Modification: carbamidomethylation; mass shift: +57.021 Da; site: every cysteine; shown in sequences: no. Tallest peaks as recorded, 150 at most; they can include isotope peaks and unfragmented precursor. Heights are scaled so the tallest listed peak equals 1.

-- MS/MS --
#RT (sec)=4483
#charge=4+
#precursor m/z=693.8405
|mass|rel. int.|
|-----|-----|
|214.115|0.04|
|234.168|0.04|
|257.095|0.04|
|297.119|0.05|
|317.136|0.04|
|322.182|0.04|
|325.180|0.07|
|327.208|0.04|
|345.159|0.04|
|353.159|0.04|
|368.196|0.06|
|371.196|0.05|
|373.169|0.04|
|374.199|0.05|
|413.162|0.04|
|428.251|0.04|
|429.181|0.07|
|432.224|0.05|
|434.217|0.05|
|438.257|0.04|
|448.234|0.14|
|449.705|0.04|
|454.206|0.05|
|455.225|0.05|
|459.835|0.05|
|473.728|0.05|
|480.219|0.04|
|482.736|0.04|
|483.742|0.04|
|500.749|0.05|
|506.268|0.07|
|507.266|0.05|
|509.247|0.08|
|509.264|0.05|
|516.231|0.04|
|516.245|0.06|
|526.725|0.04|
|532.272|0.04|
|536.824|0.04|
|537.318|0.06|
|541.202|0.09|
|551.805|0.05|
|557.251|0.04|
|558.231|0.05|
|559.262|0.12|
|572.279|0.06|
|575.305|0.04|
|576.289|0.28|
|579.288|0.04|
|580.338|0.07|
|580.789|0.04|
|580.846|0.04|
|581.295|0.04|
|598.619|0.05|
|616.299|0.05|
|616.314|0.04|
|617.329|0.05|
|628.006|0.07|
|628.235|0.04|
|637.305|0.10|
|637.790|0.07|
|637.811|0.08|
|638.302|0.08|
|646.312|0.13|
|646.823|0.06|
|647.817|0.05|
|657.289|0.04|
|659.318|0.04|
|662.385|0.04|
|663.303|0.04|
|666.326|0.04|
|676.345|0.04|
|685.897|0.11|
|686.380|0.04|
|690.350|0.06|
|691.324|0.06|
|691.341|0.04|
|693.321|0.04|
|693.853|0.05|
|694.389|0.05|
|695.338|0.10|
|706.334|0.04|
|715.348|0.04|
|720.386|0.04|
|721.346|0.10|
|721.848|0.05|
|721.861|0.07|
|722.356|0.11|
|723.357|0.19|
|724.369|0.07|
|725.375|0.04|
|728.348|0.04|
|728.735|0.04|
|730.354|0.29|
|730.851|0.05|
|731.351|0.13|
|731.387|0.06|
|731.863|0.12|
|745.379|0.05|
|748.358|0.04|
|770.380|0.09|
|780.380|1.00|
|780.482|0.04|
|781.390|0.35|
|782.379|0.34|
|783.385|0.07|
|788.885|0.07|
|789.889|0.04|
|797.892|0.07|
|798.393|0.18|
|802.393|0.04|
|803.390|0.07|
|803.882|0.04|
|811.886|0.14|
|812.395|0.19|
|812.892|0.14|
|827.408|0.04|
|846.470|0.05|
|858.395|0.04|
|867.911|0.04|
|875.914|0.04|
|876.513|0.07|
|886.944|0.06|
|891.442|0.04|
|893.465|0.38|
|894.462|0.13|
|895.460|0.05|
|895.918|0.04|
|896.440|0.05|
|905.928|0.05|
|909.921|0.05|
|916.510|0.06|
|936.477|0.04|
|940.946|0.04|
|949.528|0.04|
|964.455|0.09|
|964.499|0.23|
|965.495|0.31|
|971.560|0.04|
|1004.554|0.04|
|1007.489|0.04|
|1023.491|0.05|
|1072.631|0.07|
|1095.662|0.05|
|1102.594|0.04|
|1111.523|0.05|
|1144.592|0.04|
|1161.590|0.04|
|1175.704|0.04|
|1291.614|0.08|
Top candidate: QYHEVIGHPVMPAYWALGFQLCR, probability 0.99
Error: -4.9 ppm; Explained intensity: 49%; Cleavages seen: 16 of 22; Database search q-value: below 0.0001; From protein: Sucrase-isomaltase, intestinal (SI, P14410); Position in protein: 1208-1230; Taxon: Homo sapiens; Precursor neutral mass: 2771.333 Da
Peak annotations: 780.380 -> y6, 893.465 -> y7, 781.390 -> y6 13C, 730.354 -> b13++, 576.289 -> y4, 964.499 -> y8, 812.395 -> b14++ 13C, 723.357 -> y5, 798.393 -> y13-NH3++, 448.234 -> y3, 812.892 -> b14++ 13C2, 811.886 -> b14++, 646.312 -> b11++, 894.462 -> y7 13C, 559.262 -> y4-NH3, 722.356 -> b13-NH3++ 13C, 637.305 -> b11-H2O++, 721.346 -> b13-H2O++, 964.455 -> b8, 541.202 -> b4-NH3, 770.380 -> b6, 637.811 -> b11-H2O++ 13C, 1291.614 -> b11, 721.861 -> b13-NH3++, 803.390 -> b14-NH3++, 429.181 -> b3, 637.790 -> b11-NH3++, 572.279 -> b10-NH3++, 558.231 -> b4, 473.728 -> b8-H2O++, 730.851 -> b13++ 13C, 721.848 -> b13-H2O++ 13C, 896.440 -> y15-NH3++, 895.460 -> y7 13C2, 659.318 -> internal PVMPAY, 580.789 -> b10++, 317.136 -> y2-H2O, 482.736 -> b8++, 657.289 -> b5, 706.334 -> y5-NH3, 895.918 -> b15-H2O++, 827.408 -> b7, 581.295 -> b10++ 13C

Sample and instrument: Derived from Homo sapiens. Experimental condition: material: esophagogastric junction tissue. enzyme=trypsin. Data were collected on autoflex.